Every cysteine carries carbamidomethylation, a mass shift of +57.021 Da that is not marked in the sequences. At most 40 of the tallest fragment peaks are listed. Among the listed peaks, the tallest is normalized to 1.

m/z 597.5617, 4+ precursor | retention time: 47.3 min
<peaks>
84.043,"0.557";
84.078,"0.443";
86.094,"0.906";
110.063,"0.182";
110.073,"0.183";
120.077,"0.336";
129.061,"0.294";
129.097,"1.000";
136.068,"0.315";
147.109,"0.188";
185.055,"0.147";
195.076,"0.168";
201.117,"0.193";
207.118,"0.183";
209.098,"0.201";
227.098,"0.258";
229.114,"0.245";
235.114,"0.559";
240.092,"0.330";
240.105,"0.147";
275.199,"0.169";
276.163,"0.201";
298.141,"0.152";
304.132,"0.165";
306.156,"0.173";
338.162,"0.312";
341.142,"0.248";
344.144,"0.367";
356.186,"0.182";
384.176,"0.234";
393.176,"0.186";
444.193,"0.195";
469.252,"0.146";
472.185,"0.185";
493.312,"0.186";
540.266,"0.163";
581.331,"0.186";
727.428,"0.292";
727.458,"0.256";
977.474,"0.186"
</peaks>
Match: EQLDDIFKPENMLSPHAFKK
Assignment confidence: 0.60
Peak identities: 84.043 [imm(E-H2O)], 84.078 [imm(K-NH3)], 86.094 [imm(L/I)], 110.073 [imm(H)], 147.109 [y1], 240.092 [b2-H2O], 275.199 [y2], 306.156 [int. PHA], 341.142 [int. PEN], 344.144 [int. LDD], 472.185 [int. PENM], 493.312 [y4], 727.428 [y6]

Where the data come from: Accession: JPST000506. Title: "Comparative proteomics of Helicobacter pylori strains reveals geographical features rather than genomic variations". Experimental condition: organism: Helicobacter pylori. Cleaved with trypsin.